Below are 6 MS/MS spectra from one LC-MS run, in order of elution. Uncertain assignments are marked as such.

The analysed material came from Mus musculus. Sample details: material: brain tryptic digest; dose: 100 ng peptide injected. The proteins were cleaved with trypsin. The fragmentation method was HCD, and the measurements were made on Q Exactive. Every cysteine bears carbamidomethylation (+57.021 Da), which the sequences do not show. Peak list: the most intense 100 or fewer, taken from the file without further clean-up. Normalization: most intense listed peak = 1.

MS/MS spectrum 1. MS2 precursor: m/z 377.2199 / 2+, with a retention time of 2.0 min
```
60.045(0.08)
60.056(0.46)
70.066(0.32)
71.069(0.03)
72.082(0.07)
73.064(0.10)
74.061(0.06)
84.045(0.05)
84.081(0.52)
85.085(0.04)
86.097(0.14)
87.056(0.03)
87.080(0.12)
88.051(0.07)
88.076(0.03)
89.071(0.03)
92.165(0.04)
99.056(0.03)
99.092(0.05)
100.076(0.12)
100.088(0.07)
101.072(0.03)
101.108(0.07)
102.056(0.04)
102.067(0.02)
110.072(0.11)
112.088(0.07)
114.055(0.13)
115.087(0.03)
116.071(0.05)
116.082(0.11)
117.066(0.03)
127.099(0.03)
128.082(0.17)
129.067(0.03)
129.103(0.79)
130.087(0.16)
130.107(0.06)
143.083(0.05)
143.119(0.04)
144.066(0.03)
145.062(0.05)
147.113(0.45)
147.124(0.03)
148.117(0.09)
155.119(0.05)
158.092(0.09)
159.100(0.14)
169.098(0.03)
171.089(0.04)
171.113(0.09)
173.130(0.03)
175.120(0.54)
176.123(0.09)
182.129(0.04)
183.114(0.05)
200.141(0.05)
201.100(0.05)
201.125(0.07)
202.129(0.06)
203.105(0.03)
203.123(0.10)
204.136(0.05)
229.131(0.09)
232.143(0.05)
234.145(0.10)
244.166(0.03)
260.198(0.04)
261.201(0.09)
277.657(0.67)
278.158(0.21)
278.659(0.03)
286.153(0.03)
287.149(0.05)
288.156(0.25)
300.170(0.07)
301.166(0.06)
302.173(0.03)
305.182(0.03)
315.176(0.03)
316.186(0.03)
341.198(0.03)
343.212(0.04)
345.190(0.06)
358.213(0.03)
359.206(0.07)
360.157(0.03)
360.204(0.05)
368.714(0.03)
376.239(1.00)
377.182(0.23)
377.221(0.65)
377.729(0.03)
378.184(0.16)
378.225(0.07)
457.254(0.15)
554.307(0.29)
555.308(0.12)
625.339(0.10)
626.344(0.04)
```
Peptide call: KAPPQGR - 0.90
Elemental formula: C32H56N12O9 | Calculated mass: 752.4293 Da | Error: -5.4 ppm | Intensity explained: 38% | Cleavages seen: 6 of 6
Interpreted peaks: 175.120: y1 | 232.143: y2 | 360.204: y3 | 457.254: y4 | 229.131: y4++ | 554.307: y5 | 277.657: y5++ | 625.339: y6 | 200.141: b2 | 158.092: y1-NH3 | 182.129: b2-H2O | 183.114: b2-NH3 | 101.108: a1 | 368.714: precursor-NH3++ | 377.221: precursor++ | 70.066: P immonium | 84.045: Q-NH3 immonium | 84.081: K-NH3 immonium | 101.072: Q immonium | 112.088: R-NH3 immonium | 71.069: P immonium M+1 | 85.085: K-NH3 immonium M+1 | 176.123: y1 M+1 | 278.158: y5++ M+1 | 278.659: y5++ M+2 | 555.308: y5 M+1 | 626.344: y6 M+1

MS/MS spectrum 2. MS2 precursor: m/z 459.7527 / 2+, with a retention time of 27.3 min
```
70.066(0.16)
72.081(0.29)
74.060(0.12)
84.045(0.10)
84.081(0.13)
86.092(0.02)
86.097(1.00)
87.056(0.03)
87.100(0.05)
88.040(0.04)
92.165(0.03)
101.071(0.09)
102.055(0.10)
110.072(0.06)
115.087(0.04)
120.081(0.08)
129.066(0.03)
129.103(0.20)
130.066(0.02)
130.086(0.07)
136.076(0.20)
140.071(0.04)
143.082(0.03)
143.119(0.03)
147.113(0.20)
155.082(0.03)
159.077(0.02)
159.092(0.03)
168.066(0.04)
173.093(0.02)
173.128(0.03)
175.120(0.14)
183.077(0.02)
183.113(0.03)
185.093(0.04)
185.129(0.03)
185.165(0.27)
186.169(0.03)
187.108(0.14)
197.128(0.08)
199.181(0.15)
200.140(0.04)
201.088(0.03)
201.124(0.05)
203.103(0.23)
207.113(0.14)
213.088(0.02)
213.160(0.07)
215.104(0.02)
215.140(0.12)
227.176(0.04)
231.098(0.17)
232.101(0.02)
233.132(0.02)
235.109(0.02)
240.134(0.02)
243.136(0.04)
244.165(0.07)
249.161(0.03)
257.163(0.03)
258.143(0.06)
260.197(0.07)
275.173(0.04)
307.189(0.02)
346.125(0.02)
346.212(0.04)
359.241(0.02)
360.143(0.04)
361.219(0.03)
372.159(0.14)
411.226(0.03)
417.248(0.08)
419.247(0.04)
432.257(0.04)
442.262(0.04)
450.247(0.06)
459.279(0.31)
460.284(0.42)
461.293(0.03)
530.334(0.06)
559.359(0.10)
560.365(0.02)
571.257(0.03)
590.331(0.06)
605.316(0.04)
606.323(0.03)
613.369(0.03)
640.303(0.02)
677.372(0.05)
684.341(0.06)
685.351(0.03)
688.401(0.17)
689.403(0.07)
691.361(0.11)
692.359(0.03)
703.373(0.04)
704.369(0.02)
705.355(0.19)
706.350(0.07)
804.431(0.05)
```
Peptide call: TEEVTALR - 0.90
Elemental formula: C38H67N11O15 | Calculated mass: 917.4818 Da | Error: +9.8 ppm | Intensity explained: 32% | Cleavages seen: 4 of 7
Interpreted peaks: 175.120: y1 | 359.241: y3 | 559.359: y5 | 688.401: y6 | 231.098: b2 | 360.143: b3 | 213.088: b2-H2O | 74.060: a1 | 203.103: a2 | 72.081: V immonium | 84.045: E-H2O immonium | 86.097: L/I immonium | 102.055: E immonium | 87.100: L/I immonium M+1 | 232.101: b2 M+1 | 560.365: y5 M+1 | 689.403: y6 M+1

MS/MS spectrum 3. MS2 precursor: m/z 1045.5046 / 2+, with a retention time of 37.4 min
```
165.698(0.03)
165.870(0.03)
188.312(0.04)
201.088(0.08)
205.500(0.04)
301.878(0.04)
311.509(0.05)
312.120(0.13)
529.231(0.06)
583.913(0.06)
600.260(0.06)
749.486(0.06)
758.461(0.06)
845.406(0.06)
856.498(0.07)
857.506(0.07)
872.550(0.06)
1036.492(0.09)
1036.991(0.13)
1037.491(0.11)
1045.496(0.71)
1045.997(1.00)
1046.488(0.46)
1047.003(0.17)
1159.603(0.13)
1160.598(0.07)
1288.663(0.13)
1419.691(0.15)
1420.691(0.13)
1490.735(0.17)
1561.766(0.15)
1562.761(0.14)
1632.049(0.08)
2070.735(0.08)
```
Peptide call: EAEAQAAMEANSEGSLTRPK - 0.90
Elemental formula: C84H140N26O34S | Calculated mass: 2088.9746 Da | Error: +9.6 ppm | Intensity explained: 73% | Cleavages seen: 8 of 19
Interpreted peaks: 758.461: y7 | 1159.603: y11 | 1288.663: y12 | 1419.691: y13 | 1490.735: y14 | 1561.766: y15 | 845.406: y16++ | 201.088: b2 | 529.231: b5 | 600.260: b6 | 312.120: b3-H2O | 1036.492: precursor-H2O++ | 1045.496: precursor++ | 1036.991: precursor-H2O++ M+1 | 1037.491: precursor-H2O++ M+2 | 1045.997: precursor++ M+1 | 1160.598: y11 M+1 | 1420.691: y13 M+1 | 1562.761: y15 M+1

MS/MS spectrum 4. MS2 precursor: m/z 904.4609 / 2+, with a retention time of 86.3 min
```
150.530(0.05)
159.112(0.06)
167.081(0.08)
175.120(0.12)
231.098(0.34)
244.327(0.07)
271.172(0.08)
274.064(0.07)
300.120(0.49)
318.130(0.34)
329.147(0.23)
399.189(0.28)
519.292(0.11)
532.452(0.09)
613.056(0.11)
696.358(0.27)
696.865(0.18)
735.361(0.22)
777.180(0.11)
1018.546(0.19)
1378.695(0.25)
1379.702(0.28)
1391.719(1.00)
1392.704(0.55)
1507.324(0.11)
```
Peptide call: TESVPFEGLLSEGSSIR - 0.90
Elemental formula: C78H126N20O29 | Calculated mass: 1806.9000 Da | Error: +4.0 ppm | Intensity explained: 64% | Cleavages seen: 7 of 16
Interpreted peaks: 175.120: y1 | 519.292: y5 | 735.361: y7 | 1018.546: y10 | 1391.719: y13 | 696.358: y13++ | 231.098: b2 | 318.130: b3 | 271.172: y2-NH3 | 300.120: b3-H2O | 399.189: b4-H2O | 696.865: y13++ M+1

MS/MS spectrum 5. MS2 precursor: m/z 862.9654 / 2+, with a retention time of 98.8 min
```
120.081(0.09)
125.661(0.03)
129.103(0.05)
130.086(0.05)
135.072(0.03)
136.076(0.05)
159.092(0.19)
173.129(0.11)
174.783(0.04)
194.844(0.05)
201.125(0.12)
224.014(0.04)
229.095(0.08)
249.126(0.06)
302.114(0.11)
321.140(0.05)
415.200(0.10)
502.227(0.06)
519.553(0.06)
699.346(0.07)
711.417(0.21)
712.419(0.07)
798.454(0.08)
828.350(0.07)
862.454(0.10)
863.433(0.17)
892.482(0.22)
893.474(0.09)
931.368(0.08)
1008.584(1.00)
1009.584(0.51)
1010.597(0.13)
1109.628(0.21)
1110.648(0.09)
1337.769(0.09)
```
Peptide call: not identified

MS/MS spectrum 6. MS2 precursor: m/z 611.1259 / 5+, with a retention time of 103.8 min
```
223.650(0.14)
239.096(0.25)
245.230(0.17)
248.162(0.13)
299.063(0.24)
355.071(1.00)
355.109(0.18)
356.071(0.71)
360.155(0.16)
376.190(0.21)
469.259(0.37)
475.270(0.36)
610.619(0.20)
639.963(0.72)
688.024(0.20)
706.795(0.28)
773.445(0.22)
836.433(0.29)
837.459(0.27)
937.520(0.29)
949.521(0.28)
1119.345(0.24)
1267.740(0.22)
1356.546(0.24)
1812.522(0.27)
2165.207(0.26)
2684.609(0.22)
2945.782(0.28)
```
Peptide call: unassigned